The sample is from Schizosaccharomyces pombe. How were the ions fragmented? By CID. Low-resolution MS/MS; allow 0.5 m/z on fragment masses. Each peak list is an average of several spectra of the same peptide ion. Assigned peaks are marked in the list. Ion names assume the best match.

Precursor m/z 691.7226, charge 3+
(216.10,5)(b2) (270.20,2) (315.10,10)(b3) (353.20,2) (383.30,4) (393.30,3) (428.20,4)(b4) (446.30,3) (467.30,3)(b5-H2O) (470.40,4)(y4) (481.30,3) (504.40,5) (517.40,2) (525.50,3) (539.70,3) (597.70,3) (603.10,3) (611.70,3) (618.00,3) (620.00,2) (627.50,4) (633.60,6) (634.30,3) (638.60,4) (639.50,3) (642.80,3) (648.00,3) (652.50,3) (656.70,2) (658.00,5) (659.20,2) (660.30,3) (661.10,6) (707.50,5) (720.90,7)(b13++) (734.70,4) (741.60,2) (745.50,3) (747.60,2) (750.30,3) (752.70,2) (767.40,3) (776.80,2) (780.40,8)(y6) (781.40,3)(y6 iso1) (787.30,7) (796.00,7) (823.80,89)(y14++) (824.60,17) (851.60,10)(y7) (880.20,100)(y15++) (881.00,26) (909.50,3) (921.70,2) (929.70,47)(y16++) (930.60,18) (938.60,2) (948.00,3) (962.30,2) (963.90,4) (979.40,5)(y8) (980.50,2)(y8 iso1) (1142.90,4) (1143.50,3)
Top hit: TNVLGPIHVYQAFYPLIK
Confidence: 99%
Alternative assignments: n/a
Modifications: none; Formula: C101H153N23O24; Calculated monoisotopic mass: 2072.1459 Da; Species: Schizosaccharomyces pombe